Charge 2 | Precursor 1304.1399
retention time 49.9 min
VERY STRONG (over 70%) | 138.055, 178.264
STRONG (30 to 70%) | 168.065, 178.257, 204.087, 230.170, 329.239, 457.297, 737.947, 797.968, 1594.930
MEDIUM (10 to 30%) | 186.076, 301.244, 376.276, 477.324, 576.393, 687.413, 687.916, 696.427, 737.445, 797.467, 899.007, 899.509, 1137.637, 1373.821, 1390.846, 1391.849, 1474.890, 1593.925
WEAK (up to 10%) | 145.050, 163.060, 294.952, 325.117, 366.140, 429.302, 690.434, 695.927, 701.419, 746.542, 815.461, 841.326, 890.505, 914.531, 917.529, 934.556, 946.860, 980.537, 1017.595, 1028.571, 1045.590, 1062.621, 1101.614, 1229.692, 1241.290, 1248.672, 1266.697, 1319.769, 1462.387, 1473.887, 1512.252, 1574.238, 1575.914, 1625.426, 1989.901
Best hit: (+229.16)-VQPFN(+1216.42)VTK(+229.16)
How sure: 90%
Competing matches: none
PTMs: a TMT 6/10/11-plex tag on the N-terminus, an N-glycan of composition HexNAc2Hex5 on N5 and a TMT 6/10/11-plex tag on K8; Intensity explained: 57%; Residues the ladder does not order: P3-F4
Fragment assignments: y1 +K(+229.16) = 376.276 | y2 +T = 477.324 | y3 +V = 576.393 | y4 +N = 690.434 | y6 +PF = 934.556 | y7 +Q = 1062.621 | b1 +(+229.16)-V = 329.239 | b2 +Q = 457.297 | b4 +PF = 701.419 | b5 +N = 815.461 | b6 +V = 914.531 | y6-NH3 = 917.529 | y7-NH3 = 1045.590 | a1 = 301.244 | a2 = 429.302 | HexNAc fragment = 138.055 | HexNAc-2H2O = 168.065 | HexNAc-H2O = 186.076 | HexNAc = 204.087 | HexHexNAc = 366.140 | Y0++ = 695.927 | Y2++ = 899.007 | Y0 = 1390.846 | Y1 = 1593.925 | tag ion = 230.170 | Y2++ M+1 = 899.509 | Y0 M+1 = 1391.849 | Y1 M+1 = 1594.930

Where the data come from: The material is from Cricetulus griseus. The proteins underwent trypsin digestion. Setup: Orbitrap Fusion Lumos, HCD.